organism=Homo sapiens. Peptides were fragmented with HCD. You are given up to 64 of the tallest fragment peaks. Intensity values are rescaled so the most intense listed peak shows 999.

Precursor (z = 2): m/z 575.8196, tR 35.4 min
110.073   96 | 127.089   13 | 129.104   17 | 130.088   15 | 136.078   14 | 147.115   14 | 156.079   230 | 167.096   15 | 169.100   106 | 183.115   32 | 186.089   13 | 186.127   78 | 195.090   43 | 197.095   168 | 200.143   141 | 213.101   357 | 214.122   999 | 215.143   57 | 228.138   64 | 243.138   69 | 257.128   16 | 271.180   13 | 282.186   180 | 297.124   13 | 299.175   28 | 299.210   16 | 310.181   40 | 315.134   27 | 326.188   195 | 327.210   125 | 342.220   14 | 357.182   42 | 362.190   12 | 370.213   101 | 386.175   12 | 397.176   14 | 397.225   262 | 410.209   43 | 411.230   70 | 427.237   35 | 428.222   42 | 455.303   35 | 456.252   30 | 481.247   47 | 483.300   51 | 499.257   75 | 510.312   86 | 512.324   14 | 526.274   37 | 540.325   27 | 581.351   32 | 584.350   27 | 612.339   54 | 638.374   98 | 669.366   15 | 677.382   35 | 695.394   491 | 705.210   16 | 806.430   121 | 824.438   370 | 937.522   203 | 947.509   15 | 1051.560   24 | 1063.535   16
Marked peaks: 214.122 is b2 | 695.394 is y8 | 824.438 is y9 | 213.101 is y2 | 397.225 is y4 | 156.079 is y1 | 937.522 is y10 | 326.188 is y3 | 197.095 is b2-NH3 | 200.143 is int NI-CO | 327.210 is b3 | 806.430 is y9-H2O | 638.374 is y7 | 110.073 is Imm-H | 510.312 is y5 | 186.127 is a2 | 243.138 is int IE | 228.138 is int NI | 215.143 is int IE-CO | 195.090 is y2-H2O | 357.182 is int NIE | 310.181 is b3-NH3 | 581.351 is y6 | 456.252 is b4 | 299.175 is int GGAI | 315.134 is int EGGA | 1051.560 is y11 | 299.210 is a3 | 186.089 is int GGA
Top candidate: VNIEGGAIALGH 99%
Modifications: none
From protein: Acetyl-CoA acetyltransferase, cytosolic (ACAT2, Q9BWD1)
Organism: Homo sapiens
Neutral mass: 1149.625 Da
Residues whose order the peaks leave open: none